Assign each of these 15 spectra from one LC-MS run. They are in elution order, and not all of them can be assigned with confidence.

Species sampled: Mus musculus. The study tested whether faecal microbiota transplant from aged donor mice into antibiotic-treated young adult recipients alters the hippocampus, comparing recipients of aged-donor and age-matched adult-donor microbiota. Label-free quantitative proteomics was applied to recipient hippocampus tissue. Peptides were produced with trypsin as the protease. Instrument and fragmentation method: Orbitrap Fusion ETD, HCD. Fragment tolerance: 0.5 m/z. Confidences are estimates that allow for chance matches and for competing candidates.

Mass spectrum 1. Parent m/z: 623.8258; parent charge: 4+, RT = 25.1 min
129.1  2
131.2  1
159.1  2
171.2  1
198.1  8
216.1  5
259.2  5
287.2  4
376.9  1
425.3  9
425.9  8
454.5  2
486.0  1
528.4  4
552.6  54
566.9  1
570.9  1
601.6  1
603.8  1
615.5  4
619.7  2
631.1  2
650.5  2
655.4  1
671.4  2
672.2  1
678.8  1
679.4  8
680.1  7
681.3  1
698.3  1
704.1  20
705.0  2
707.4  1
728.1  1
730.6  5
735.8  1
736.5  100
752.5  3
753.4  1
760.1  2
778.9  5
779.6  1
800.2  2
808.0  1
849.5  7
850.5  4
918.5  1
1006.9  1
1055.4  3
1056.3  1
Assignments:
752.5  y8
849.5  y9 +P
425.3  y9++
1055.4  y21++
704.1  y21+++
736.5  y22+++ +P
778.9  y24+++ +GA
216.1  b3 +ASG
287.2  b4 +A
198.1  b3-H2O
753.4  y8 iso1
850.5  y9 iso1
Candidate: ASGAPPGGQ[Deamidated]QRQGPPQKPPGPAGPTR
Confidence in the match: doubtful, 35%
Other candidates: ASGAPPGGQQRQ[Deamidated]GPPQKPPGPAGPTR [doubtful, 25%]; ASGAPPGGQQ[Deamidated]RQGPPQKPPGPAGPTR [doubtful, 25%]; ASGAPPGGQQRQGPPQ[Deamidated]KPPGPAGPTR [doubtful, 5%]
The fragments leave the site open.

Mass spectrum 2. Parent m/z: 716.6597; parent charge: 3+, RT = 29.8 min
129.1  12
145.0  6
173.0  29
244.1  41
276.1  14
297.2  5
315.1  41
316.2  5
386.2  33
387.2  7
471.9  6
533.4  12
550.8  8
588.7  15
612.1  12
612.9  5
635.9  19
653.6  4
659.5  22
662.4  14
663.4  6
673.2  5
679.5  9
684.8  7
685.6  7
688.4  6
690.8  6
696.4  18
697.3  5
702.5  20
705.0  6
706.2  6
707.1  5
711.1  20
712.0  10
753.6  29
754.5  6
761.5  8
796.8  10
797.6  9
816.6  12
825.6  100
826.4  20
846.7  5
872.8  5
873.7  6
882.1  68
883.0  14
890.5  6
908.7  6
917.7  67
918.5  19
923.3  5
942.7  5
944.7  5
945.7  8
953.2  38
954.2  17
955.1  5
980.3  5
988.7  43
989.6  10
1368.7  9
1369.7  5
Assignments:
276.1  y2 +TR
533.4  y4 +KE
662.4  y5 +E
761.5  y6 +V
890.5  y7 +E
1368.7  y12
684.8  y12++
753.6  y13++ +H
796.8  y14++ +S
825.6  y15++ +G
550.8  y15+++
882.1  y16++ +L
588.7  y16+++
917.7  y17++ +A
612.1  y17+++
953.2  y18++ +A
635.9  y18+++
988.7  y19++ +A
659.5  y19+++
173.0  b1 +[Carbamyl]-E
244.1  b2 +A
315.1  b3 +A
386.2  b4 +A
297.2  b3-H2O
145.0  a1
663.4  y5 iso1
1369.7  y12 iso1
Candidate: [Carbamyl]-EAAALGSHGSC[Carbamidomethyl]SSEVEKETR
Confidence in the match: fairly confident, 90%

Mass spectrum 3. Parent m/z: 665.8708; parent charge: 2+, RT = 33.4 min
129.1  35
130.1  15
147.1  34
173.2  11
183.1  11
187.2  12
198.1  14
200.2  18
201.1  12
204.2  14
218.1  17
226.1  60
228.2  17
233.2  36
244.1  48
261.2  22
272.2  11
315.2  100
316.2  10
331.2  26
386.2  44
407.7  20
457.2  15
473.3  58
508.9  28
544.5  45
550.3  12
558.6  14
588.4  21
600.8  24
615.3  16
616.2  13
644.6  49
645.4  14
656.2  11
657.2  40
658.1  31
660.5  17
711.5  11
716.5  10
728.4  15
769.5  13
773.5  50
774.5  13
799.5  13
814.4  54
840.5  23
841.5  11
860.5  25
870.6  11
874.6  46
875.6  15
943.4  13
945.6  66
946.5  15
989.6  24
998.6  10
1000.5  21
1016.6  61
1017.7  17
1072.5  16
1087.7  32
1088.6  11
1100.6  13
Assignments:
147.1  y1 +K
218.1  y2 +A
331.2  y3 +L
588.4  y5 +QE
716.5  y6 +K
773.5  y7 +G
874.6  y8 +T
945.6  y9 +A
473.3  y9++
1016.6  y10 +A
508.9  y10++
1087.7  y11 +A
544.5  y11++
600.8  y12++ +L
244.1  b2 +[Carbamyl]-SL
315.2  b3 +A
386.2  b4 +A
457.2  b5 +A
615.3  b7 +TG
1000.5  b10 +KQE
129.1  y1-H2O
200.2  y2-H2O
998.6  y10-H2O
226.1  b2-H2O
657.2  parent-H2O++
774.5  y7 iso1
875.6  y8 iso1
946.5  y9 iso1
1017.7  y10 iso1
1088.6  y11 iso1
Candidate: [Carbamyl]-SLAAATGKQELAK
Confidence in the match: fairly confident, 90%

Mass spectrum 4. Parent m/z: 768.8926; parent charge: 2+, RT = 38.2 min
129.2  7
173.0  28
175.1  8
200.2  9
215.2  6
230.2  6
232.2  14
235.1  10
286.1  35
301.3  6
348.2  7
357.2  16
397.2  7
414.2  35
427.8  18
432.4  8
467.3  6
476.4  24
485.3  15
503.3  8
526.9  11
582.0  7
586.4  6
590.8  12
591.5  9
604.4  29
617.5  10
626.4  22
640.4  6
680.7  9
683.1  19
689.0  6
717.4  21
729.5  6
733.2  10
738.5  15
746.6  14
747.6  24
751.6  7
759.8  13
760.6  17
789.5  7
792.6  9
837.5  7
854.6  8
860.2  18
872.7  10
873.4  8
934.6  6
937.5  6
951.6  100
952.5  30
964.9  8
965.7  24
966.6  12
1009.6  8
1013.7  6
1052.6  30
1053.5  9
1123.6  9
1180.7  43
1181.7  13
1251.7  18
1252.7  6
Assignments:
175.1  y1 +R
232.2  y2 +G
432.4  y4 +AE
503.3  y5 +A
604.4  y6 +T
717.4  y7 +I
854.6  y8 +H
427.8  y8++
951.6  y9 +P
476.4  y9++
1052.6  y10 +T
526.9  y10++
1123.6  y11 +A
1180.7  y12 +G
590.8  y12++
1251.7  y13 +A
626.4  y13++
683.1  y14++ +I
173.0  b1 +[Carbamyl]-E
286.1  b2 +I
357.2  b3 +A
414.2  b4 +G
215.2  y2-NH3
837.5  y8-NH3
934.6  y9-NH3
582.0  y12-H2O++
617.5  y13-H2O++
397.2  b4-NH3
485.3  b5 or y5-H2O
759.8  parent-H2O++
952.5  y9 iso1
1053.5  y10 iso1
1181.7  y12 iso1
1252.7  y13 iso1
Candidate: [Carbamyl]-EIAGATPHITAAEGR
Confidence in the match: fairly confident, 90%

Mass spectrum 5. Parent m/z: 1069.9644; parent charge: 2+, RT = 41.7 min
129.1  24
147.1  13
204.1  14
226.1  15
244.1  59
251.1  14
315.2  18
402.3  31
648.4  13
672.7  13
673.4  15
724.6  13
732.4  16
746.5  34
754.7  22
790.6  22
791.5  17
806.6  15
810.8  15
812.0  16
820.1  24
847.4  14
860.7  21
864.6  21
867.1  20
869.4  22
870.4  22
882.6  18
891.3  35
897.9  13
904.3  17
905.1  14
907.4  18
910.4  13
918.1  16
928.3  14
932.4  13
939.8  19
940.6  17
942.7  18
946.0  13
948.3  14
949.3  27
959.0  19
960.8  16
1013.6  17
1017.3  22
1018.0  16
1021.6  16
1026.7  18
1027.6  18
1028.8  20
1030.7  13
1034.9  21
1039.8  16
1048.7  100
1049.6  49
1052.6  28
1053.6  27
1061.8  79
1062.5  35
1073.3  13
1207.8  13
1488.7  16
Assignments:
147.1  y1 +K
315.2  y3 +AP
402.3  y4 +S
648.4  y6 +FV
1207.8  y10
754.7  y12++ +YH
847.4  y14++ +GE
891.3  y15++ +S
932.4  b8
746.5  b12++
129.1  y1-H2O
904.3  a8
226.1  b2-H2O or y2-H2O
244.1  y2 or b2
Candidate: [Carbamyl]-AEDSGEYHC[Carbamidomethyl]VYHFVSAPK
Confidence in the match: leaning, 75%
Other candidates: anything else [doubtful, 25%]

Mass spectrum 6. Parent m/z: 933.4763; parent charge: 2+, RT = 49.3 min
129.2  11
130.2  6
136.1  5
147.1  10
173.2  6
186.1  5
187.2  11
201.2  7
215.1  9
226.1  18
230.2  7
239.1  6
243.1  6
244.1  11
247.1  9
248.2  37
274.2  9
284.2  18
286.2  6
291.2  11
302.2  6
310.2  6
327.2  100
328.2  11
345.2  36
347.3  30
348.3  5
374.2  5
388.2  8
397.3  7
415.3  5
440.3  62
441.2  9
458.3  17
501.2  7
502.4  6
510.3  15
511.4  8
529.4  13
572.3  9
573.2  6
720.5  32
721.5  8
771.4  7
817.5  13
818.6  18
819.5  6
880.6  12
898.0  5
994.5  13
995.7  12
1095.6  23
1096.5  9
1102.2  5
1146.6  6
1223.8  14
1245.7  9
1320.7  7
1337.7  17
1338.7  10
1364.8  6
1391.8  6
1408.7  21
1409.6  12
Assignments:
147.1  y1 +K
248.2  y2 +T
347.3  y3 +V
510.3  y4 +Y
720.5  y6 +PL
880.6  y7 +C[Carbamidomethyl]
994.5  y8 +N
1095.6  y9 +T
1223.8  y10 +Q
1337.7  y11 +N
1408.7  y12 +A
244.1  b2 +[Carbamyl]-SI
345.2  b3 +T
458.3  b4 +I
529.4  b5 +A
771.4  b7 +NQ
1146.6  b10 +TNC[Carbamidomethyl]
129.2  y1-H2O
230.2  y2-H2O
1320.7  y11-NH3
1391.8  y12-NH3
226.1  b2-H2O
327.2  b3-H2O
440.3  b4-H2O
501.2  a5
136.1  Y immonium
441.2  b4-H2O iso1
721.5  y6 iso1
1096.5  y9 iso1
1338.7  y11 iso1
1409.6  y12 iso1
Candidate: [Carbamyl]-SITIANQTNC[Carbamidomethyl]PLYVTK
Confidence in the match: fairly confident, 85%
Other candidates: anything else [doubtful, 15%]

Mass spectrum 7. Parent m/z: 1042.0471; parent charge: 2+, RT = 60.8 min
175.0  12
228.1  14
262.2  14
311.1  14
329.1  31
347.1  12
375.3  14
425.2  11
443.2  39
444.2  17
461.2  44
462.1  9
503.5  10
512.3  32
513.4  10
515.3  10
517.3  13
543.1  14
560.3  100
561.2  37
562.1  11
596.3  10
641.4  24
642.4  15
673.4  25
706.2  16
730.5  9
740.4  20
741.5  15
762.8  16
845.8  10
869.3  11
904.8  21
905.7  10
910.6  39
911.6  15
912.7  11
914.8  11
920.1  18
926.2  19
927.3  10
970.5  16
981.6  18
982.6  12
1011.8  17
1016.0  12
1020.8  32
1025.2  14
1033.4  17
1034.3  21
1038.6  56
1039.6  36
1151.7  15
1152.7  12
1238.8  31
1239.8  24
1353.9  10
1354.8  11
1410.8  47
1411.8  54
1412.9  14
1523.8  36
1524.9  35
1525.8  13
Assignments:
175.0  y1 +R
262.2  y2 +S
375.3  y3 +L
512.3  y4 +H
641.4  y5 +E
740.4  y6 +V
910.6  y8 +GI
981.6  y9 +A
1038.6  y10 +G
1151.7  y11 +L
1238.8  y12 +S
1353.9  y13 +D
1410.8  y14 +G
706.2  y14++
1523.8  y15 +L
347.1  b3 +[Carbamyl]-TTT
461.2  b4 +N
560.3  b5 +V
673.4  b6 +L
730.5  b7 +G
228.1  b2-H2O
443.2  b4-H2O
1033.4  parent-H2O++
462.1  b4 iso1
513.4  y4 iso1
561.2  b5 iso1
911.6  y8 iso1
982.6  y9 iso1
1039.6  y10 iso1
1152.7  y11 iso1
1239.8  y12 iso1
1524.9  y15 iso1
Candidate: [Carbamyl]-TTTNVLGDSLGAGIVEHLSR
Confidence in the match: fairly confident, 90%

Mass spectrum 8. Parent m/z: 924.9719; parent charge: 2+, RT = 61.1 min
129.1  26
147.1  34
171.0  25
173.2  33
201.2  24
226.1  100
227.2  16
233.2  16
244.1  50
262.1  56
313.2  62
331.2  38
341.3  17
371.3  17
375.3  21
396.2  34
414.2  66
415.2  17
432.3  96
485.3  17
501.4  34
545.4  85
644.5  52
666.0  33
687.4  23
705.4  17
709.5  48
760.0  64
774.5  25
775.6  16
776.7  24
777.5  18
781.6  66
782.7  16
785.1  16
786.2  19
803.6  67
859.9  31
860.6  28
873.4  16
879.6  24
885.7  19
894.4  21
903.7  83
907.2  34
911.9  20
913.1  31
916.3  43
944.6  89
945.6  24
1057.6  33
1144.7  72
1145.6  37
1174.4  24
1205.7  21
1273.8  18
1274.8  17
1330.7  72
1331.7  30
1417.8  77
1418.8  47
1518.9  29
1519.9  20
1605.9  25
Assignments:
147.1  y1 +K
262.1  y2 +D
375.3  y3 +L
545.4  y5 +LG
644.5  y6 +V
781.6  y7 +H
944.6  y8 +Y
1057.6  y9 +L
1144.7  y10 +S
1273.8  y11 +E
1330.7  y12 +G
666.0  y12++
1417.8  y13 +S
1518.9  y14 +T
760.0  y14++
1605.9  y15 +S
803.6  y15++
859.9  y16++ +L
244.1  b2 +[Carbamyl]-SL
331.2  b3 +S
705.4  b7
1205.7  b11
129.1  y1-H2O
226.1  b2-H2O
313.2  b3-H2O
414.2  b4-H2O
501.4  b5-H2O
687.4  b7-H2O
432.3  y4 or b4
709.5  y13++ or b13++
916.3  parent-H2O++
415.2  b4-H2O iso1
782.7  y7 iso1
945.6  y8 iso1
1145.6  y10 iso1
1274.8  y11 iso1
1331.7  y12 iso1
1418.8  y13 iso1
1519.9  y14 iso1
Candidate: [Carbamyl]-SLSTSGESLYHVLGLDK
Confidence in the match: fairly confident, 85%
Other candidates: anything else [doubtful, 15%]

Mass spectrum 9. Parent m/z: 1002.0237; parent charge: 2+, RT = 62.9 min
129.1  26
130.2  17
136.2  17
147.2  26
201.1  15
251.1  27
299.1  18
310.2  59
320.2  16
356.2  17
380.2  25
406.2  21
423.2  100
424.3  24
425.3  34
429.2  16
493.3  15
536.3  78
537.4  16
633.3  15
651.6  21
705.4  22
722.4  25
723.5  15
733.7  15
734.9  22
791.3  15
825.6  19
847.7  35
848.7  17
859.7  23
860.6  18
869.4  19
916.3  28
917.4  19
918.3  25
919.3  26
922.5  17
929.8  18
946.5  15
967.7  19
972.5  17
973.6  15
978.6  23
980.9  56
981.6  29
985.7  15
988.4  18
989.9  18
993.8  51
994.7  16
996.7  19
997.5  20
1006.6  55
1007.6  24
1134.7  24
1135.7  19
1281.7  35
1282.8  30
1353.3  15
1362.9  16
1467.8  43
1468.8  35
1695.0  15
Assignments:
147.2  y1 +K
310.2  y2 +Y
425.3  y3 +D
651.6  y5 +LI
1006.6  y8 +PEE
1134.7  y9 +K
1281.7  y10 +F
1467.8  y11 +W
859.7  y13++ +HL
916.3  y14++ +I
423.2  b3 +[Carbamyl]-EIH
536.3  b4 +L
722.4  b5 +W
869.4  b6 +F
997.5  b7 +K
733.7  b11++
847.7  b13++ +ID
129.1  y1-H2O
406.2  b3-NH3
705.4  b5-NH3
136.2  Y immonium
424.3  b3 iso1
537.4  b4 iso1
1007.6  y8 iso1
1135.7  y9 iso1
1282.8  y10 iso1
1468.8  y11 iso1
Candidate: [Carbamyl]-EIHLWFKPEELIDYK
Confidence in the match: fairly confident, 85%
Other candidates: anything else [doubtful, 15%]

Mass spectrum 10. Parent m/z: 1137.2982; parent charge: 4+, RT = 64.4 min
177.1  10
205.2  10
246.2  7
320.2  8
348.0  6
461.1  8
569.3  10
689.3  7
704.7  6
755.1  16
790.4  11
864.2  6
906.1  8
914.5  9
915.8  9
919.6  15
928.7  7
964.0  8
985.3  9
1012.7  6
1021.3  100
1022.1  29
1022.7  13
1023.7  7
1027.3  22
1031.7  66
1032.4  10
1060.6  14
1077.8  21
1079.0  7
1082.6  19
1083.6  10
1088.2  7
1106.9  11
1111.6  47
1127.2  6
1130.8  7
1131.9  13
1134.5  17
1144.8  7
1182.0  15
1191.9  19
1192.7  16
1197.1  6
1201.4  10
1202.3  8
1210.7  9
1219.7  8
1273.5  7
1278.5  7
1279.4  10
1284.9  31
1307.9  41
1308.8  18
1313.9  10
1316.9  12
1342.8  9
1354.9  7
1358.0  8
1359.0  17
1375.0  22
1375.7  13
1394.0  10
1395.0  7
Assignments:
246.2  y2 +AR
689.3  y7
790.4  y8 +T
919.6  y9 +E
1082.6  y10 +Y
1210.7  y11 +K
1021.3  y18++
1077.8  y19++ +L
1134.5  y20++ +L
1191.9  y21++ +D
1273.5  y22++ +Y
1316.9  y23++ +S
205.2  b2 +GF
320.2  b3 +D
864.2  b16++
1197.1  b21++
1359.0  b24++ +LPI
1307.9  y23-H2O++
177.1  a2
1083.6  y10 iso1
Candidate: GFDPSSPVLHELTFQAM[Carbamidomethyl]SYDLLPIENDVYKYETSGIGEAR
Confidence in the match: doubtful, 25%
Other candidates: GFDPSSPVLH[Carbamidomethyl]ELTFQAMSYDLLPIENDVYKYETSGIGEAR [doubtful, 10%]; anything else [leaning, 65%]
The fragments leave the site open.

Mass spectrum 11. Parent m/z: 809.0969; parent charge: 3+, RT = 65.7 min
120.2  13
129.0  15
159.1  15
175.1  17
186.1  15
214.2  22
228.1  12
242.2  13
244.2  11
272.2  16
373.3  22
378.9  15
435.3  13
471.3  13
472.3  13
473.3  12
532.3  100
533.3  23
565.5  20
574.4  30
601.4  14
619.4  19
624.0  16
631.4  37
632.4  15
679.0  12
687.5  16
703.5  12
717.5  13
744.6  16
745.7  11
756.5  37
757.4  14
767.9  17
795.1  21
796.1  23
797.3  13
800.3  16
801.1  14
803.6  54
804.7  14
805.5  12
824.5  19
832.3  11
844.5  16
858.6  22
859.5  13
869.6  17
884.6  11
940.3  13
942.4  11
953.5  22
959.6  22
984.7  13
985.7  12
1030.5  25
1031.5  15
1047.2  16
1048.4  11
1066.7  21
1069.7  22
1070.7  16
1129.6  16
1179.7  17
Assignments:
175.1  y1 +R
373.3  y3 +PT
472.3  y4 +V
619.4  y5 +F
756.5  y6 +H
378.9  y6++
869.6  y7 +L
435.3  y7++
1069.7  y9 +SL
624.0  y16+++
844.5  b7
1030.5  b8 +W
1129.6  b9 +V
565.5  b9++
679.0  b11++ +QV
601.4  y5-H2O
1066.7  b18-H2O++
129.0  a1
120.2  F immonium
159.1  W immonium
757.4  y6 iso1
1031.5  b8 iso1
1070.7  y9 iso1
Candidate: [Carbamyl]-LREDEGTWVQVSLLHFVPTR
Confidence in the match: tentative, 45%
Other candidates: anything else [tentative, 55%]

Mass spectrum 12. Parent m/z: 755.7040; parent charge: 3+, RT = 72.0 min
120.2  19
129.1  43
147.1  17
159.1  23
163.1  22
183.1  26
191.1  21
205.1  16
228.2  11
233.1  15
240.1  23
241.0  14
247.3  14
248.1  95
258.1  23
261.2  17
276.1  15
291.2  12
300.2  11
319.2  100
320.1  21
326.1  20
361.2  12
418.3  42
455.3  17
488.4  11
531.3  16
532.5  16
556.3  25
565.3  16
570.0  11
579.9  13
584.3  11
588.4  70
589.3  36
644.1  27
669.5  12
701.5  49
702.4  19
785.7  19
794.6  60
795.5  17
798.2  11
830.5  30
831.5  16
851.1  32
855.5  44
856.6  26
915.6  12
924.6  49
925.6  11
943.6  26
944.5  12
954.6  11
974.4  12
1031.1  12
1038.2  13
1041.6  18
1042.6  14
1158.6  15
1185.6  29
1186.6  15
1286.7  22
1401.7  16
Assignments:
147.1  y1 +K
261.2  y2 +N
455.3  y4 +GH
228.2  y4++
556.3  y5 +T
669.5  y6 +I
855.5  y8 +GE
954.6  y9 +V
1041.6  y10 +S
1185.6  y12 +GS
1286.7  y13 +T
644.1  y13++
1401.7  y14 +D
701.5  y14++
794.6  y15++ +W
851.1  y16++ +L
924.6  y17++ +F
974.4  y18++ +V
1038.2  y20++ +GA
191.1  b1 +[Carbamyl]-F
248.1  b2 +G
319.2  b3 +A
418.3  b4 +V
565.3  b5 +F
129.1  y1-H2O
584.3  y12-H2O++
915.6  y17-H2O++
163.1  a1
291.2  a3
120.2  F immonium
159.1  W immonium
856.6  y8 iso1
1042.6  y10 iso1
1186.6  y12 iso1
Candidate: [Carbamyl]-FGAVFLWDTGSSVGEITGHNK
Confidence in the match: fairly confident, 85%
Other candidates: anything else [doubtful, 15%]

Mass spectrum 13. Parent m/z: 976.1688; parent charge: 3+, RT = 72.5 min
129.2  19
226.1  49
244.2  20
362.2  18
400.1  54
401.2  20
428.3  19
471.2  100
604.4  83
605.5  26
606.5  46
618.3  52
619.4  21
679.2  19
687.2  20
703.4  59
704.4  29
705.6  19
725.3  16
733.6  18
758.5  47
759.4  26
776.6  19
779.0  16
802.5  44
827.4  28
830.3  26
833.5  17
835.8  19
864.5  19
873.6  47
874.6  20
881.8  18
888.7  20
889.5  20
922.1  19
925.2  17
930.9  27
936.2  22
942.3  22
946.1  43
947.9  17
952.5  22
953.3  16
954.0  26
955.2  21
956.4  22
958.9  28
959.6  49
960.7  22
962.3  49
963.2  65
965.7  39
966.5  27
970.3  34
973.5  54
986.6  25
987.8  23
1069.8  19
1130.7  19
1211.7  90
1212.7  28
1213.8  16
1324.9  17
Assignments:
362.2  y4
604.4  y7 +GGQ
703.4  y8 +V
802.5  y9 +V
873.6  y10 +A
986.6  y11 +I
1211.7  y13 +PQ
606.5  y13++
1324.9  y14 +L
400.1  b3 +[Carbamyl]-LQD
471.2  b4 +A
618.3  b5 +F
776.6  b7 +SA
129.2  a1 or y1-H2O
970.3  parent-H2O+++
401.2  b3 iso1
605.5  y7 iso1
619.4  b5 iso1
704.4  y8 iso1
874.6  y10 iso1
1212.7  y13 iso1
Candidate: [Carbamyl]-LQDAFSAIGQNADLDLPQIAVVGGQSAGK
Confidence in the match: fairly confident, 90%

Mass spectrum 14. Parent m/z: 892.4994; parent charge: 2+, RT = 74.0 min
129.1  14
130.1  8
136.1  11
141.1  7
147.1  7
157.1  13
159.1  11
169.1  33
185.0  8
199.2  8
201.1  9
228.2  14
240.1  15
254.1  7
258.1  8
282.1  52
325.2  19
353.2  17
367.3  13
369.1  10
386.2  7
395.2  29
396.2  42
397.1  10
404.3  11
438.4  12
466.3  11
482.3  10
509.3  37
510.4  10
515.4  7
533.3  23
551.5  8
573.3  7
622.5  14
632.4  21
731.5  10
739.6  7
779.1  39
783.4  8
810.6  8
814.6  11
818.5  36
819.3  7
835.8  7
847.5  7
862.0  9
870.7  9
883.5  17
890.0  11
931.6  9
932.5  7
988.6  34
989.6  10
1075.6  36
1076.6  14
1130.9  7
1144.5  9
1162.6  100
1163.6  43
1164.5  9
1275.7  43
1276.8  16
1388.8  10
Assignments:
147.1  y1 +K
404.3  y3 +QE
533.3  y4 +E
632.4  y5 +V
731.5  y6 +V
818.5  y7 +S
931.6  y8 +I
466.3  y8++
988.6  y9 +G
1075.6  y10 +S
1162.6  y11 +S
1275.7  y12 +I
1388.8  y13 +L
779.1  y15++ +PA
814.6  y16++ +A
157.1  b1 +[Carbamyl]-I
228.2  b2 +A
325.2  b3 +P
396.2  b4 +A
509.3  b5 +L
622.5  b6 +I
258.1  y2-H2O
386.2  y3-H2O
515.4  y4-H2O
129.1  a1 or y1-H2O
883.5  parent-H2O++
397.1  b4 iso1
510.4  b5 iso1
819.3  y7 iso1
932.5  y8 iso1
989.6  y9 iso1
1076.6  y10 iso1
1163.6  y11 iso1
1276.8  y12 iso1
Candidate: [Carbamyl]-IAPALISSGISVVEQEK
Confidence in the match: fairly confident, 90%

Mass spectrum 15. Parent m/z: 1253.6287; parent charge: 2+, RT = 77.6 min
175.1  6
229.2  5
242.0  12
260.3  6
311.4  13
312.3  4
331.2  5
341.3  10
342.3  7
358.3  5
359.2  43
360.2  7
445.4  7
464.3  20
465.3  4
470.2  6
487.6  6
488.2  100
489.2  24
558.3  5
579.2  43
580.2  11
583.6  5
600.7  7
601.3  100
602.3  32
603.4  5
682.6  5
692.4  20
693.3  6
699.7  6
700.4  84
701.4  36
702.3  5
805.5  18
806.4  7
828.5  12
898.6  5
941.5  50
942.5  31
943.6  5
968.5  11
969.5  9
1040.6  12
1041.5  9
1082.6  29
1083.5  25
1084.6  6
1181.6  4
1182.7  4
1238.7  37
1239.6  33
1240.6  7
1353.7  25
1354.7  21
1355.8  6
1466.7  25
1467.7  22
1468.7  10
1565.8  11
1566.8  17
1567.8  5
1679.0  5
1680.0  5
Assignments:
175.1  y1 +R
464.3  y3 +C[Carbamidomethyl]E
579.2  y4 +D
692.4  y5 +I
805.5  y6 +L
968.5  y7 +Y
1082.6  y8 +N
1181.6  y9 +V
1238.7  y10 +G
1353.7  y11 +D
1466.7  y12 +I
1565.8  y13 +V
1679.0  y14 +L
260.3  b2 +[Carbamyl]-SE
359.2  b3 +V
488.2  b4 +E
601.3  b5 +L
700.4  b6 +V
828.5  b7 +Q
941.5  b8 +L
1040.6  b9 +V
242.0  b2-H2O
341.3  b3-H2O
470.2  b4-H2O
331.2  a3
360.2  b3 iso1
465.3  y3 iso1
489.2  b4 iso1
580.2  y4 iso1
602.3  b5 iso1
693.3  y5 iso1
701.4  b6 iso1
806.4  y6 iso1
942.5  b8 iso1
1041.5  b9 iso1
1083.5  y8 iso1
1239.6  y10 iso1
1354.7  y11 iso1
1467.7  y12 iso1
1680.0  y14 iso1
Candidate: [Carbamyl]-SEVELVQLVIDGVNYLIDC[Carbamidomethyl]ER
Confidence in the match: fairly confident, 90%